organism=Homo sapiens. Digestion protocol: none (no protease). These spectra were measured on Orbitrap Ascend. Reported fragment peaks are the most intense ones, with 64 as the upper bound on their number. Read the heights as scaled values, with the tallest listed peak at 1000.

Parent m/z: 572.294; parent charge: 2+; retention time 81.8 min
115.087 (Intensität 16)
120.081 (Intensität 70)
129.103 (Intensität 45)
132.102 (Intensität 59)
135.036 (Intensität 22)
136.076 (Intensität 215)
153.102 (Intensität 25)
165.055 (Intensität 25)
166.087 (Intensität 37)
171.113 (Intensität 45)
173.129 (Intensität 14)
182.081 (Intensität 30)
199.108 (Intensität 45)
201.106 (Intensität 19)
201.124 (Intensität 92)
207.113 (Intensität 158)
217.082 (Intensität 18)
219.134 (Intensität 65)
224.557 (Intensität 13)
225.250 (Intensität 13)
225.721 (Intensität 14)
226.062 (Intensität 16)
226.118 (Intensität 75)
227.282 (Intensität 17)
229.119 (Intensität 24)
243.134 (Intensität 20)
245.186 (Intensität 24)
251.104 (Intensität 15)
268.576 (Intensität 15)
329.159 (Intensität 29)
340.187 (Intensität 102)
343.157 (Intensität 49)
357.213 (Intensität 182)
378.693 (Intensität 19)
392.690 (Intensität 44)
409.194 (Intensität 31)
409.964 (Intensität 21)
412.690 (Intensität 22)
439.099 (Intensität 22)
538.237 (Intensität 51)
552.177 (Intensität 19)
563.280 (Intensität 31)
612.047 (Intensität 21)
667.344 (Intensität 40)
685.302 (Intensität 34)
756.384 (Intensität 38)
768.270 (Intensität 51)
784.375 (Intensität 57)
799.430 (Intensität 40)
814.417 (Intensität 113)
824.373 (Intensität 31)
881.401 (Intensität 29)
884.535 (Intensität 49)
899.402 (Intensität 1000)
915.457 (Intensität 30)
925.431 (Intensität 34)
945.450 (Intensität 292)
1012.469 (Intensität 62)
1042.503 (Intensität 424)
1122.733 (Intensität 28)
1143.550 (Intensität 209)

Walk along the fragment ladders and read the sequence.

Precursor: m/z 572.294; charge: 2+; neutral mass: 1142.573 Da.

b series, N-terminal end first, starting from the mass of a proton (1.007):
b(n) 409.194: +408.187 = an unresolved gap
b(n) 538.237: +129.043 = E
b(n) 685.302: +147.065 = F
b(n) 784.375: +99.073 = V
b(n) 899.402: +115.027 = D
MH+ less water exceeds the last b ion by 226.17, corresponding to tentatively L/I + L/I

That gives <408.187>EFVD<226.17>; these steps do not settle the rest.

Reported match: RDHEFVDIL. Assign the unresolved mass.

RDH accounts for the 408.187 gap (calc. 408.187).
IL accounts for the 226.17 gap (calc. 226.168).
Calculated mass 1142.572 Da; observed 1142.573 Da.

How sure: firm
What each peak is:
b7: 899.40
imm. F: 120.08
y1: 132.10
b6: 784.38
b4: 538.24
b5++: 343.16
b6++: 392.69
a6: 756.38
b5: 685.30
b3: 409.19
y2: 245.19